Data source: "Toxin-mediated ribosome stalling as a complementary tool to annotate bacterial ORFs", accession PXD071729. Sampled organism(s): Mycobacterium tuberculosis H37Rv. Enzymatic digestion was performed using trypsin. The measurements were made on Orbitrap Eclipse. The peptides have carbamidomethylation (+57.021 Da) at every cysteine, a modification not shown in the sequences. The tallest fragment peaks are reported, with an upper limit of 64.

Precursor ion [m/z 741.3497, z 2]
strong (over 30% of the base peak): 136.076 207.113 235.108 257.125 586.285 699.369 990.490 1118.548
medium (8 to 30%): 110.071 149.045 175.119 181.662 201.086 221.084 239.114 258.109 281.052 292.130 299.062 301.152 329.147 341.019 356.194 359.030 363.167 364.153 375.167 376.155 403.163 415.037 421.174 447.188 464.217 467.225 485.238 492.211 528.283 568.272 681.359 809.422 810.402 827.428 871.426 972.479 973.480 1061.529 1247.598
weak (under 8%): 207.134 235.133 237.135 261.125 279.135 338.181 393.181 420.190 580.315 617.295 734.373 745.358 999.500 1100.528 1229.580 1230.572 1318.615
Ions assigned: 257.125 -> y2 | 356.194 -> y3 | 485.238 -> y4 | 586.285 -> y5 | 699.369 -> y6 | 827.428 -> y7 | 990.490 -> y8 | 1061.529 -> y9 | 1118.548 -> y10 | 1247.598 -> y11 | 235.108 -> b2 | 364.153 -> b3 | 421.174 -> b4 | 492.211 -> b5 | 239.114 -> y2-18 | 338.181 -> y3-18 | 467.225 -> y4-18 | 568.272 -> y5-18 | 681.359 -> y6-18 | 809.422 -> y7-18 | 810.402 -> y7-17 | 972.479 -> y8-18 | 1100.528 -> y10-18 | 1229.580 -> y11-18 | 1230.572 -> y11-17 | 403.163 -> b4-18 | 207.113 -> a2 | 464.217 -> a5 | 201.086 -> int AE | 237.135 -> int VH | 258.109 -> int AEG | 292.130 -> int YQ | 329.147 -> int AEGA | 363.167 -> int AYQ | 420.190 -> int GAYQ | 110.071 -> imm(H) | 136.076 -> imm(Y) | 973.480 -> y8-18 13C
Assignment: YAEGAYQITEVHT
Assignment confidence: 0.99
Modifications: none | Precursor mass error: +1.0 ppm | Bonds covered: 10 of 12 | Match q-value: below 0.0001 | Source protein: Long-chain-fatty-acid--CoA ligase FadD13 (fadD14, O53406) | Protein's organism: Mycobacterium tuberculosis | Measured neutral mass: 1480.685 Da